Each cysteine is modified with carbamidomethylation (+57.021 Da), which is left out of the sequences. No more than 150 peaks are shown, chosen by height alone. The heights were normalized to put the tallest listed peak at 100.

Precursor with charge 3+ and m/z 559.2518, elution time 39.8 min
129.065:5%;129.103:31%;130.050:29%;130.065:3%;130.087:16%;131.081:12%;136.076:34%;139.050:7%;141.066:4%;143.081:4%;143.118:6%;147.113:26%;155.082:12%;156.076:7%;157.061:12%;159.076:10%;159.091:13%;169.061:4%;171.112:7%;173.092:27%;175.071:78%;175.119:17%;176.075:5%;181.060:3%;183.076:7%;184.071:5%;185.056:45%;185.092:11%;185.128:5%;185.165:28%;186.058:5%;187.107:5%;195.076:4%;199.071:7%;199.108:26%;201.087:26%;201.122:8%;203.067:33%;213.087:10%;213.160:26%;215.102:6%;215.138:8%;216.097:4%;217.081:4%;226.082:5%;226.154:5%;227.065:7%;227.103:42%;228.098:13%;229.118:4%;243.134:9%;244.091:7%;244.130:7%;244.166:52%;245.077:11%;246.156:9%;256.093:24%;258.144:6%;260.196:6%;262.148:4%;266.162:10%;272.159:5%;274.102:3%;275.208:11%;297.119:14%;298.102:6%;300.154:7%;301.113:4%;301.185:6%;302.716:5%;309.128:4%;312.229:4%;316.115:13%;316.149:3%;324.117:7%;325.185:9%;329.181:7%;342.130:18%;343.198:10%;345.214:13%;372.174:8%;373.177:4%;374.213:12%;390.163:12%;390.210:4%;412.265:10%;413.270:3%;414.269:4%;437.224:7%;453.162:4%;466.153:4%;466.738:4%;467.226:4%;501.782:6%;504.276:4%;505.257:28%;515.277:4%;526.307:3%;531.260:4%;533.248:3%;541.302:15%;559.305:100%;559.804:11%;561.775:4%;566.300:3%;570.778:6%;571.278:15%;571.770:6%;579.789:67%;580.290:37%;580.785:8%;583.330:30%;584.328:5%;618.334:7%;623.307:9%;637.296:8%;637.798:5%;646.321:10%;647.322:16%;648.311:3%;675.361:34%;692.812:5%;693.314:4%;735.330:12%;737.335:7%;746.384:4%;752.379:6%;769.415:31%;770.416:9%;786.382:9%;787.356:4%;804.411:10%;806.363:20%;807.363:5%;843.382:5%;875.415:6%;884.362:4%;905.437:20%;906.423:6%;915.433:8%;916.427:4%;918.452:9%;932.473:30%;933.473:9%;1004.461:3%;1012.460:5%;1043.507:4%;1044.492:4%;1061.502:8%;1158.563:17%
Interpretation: DSAEDPEYWGNHKK (0.99)
Modified residues: none
Chemical formula: C73H102N20O26
Intensity explained: 40%
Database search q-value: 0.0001
Taxon: Caenorhabditis elegans
Neutral mass: 1674.734 Da
Order taken from the database: D1-S2
Fragment assignments: y1-H2O 129.103, y1-NH3 130.087, immonium Y 136.076, y1 147.113, immonium W 159.091, a2 175.071, a2 M+1 176.075, b2-H2O 185.056, b2 203.067, b3-H2O 256.093, b3 274.102, y2 275.208, internal-AED-H2O 298.102, internal-GNH 309.128, internal-AED 316.115, internal-EDP-H2O 324.117, internal-EDP 342.130, internal-PEY 390.163, y3 412.265, y3 M+1 413.270, internal-GNHK 437.224, y7^2 466.738, y4 526.307, y8^2 531.260, y5-NH3 566.300, y9-H2O^2 570.778, y9-NH3^2 571.278, y9^2 579.789, y9^2 M+1 580.290, y5 583.330, y10^2 637.296, y10^2 M+1 637.798, y11-H2O^2 692.812, y11-H2O^2 M+1 693.314, y12^2 737.335, y6-NH3 752.379, y6 769.415, y6 M+1 770.416, y7-NH3 915.433, y7 932.473, y7 M+1 933.473, y8-H2O 1043.507, y8-NH3 1044.492, y8 1061.502, y9 1158.563

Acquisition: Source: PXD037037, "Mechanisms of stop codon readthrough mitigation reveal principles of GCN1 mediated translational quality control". The study's record names Caenorhabditis elegans and Homo sapiens. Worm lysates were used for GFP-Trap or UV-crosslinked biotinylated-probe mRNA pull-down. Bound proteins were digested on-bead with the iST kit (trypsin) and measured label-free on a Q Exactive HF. Digestion was done with trypsin. Fragmentation by HCD; spectra measured on Q Exactive HF.